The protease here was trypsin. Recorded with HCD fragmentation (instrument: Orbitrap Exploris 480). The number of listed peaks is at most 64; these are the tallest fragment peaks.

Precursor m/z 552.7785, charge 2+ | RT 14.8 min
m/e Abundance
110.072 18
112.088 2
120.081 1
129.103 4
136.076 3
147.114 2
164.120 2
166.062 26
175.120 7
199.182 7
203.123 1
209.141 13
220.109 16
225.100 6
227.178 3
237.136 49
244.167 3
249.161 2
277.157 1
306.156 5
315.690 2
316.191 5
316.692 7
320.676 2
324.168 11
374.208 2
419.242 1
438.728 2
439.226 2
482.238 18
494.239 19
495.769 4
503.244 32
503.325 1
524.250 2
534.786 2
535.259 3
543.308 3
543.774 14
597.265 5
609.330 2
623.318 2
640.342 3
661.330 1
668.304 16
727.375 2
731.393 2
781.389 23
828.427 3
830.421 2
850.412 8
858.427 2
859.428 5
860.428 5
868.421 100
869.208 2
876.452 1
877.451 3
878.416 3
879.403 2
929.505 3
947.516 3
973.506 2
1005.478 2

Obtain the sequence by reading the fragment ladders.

Converting the precursor at m/z 552.7785 (2+) to neutral mass gives 1103.542 Da.

y ions in order from the C-terminus, measured from water plus a proton (19.018):
y1 175.120: +156.102 = R
y(n) 482.238: +307.118 = a gap, not read here
y(n) 597.265: +115.027 = D
y(n) 668.304: +71.039 = A
y(n) 781.389: +113.085 = L/I
y(n) 868.421: +87.032 = S
y(n) 1005.478: +137.057 = H
Beyond the last y ion, up to the whole peptide (MH+): 99.07 = V

b series read N-terminus first; origin at a proton (1.007):
b2 237.136: +236.129 = a mass that would fit H + V
b3 324.168: +87.032 = S
b(n) 623.318: +299.150 = a mass that would fit L/I + W

What the steps support is VHSLAD[gap 307.118]R; they leave the rest open. L stands for leucine or isoleucine, which have the same mass.

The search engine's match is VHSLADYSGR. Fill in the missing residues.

Gap 307.118 -> YSG (307.117)
Peptide mass: 1103.536 Da (calculated).

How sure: firm
Labelled peaks: immonium H 110.072, immonium R-NH3 112.088, immonium Y 136.076, y1 175.120, a2 209.141, int HS 225.100, b2 237.136, b3-H2O 306.156, b3 324.168, b4-H2O 419.242, y4 482.238, y9-H2O^2+ 494.239, y9^2+ 503.244, p-H2O^2+ 543.774, y5 597.265, b6 623.318, y6 668.304, y7 781.389, y8-H2O 850.412, y8 868.421, y9 1005.478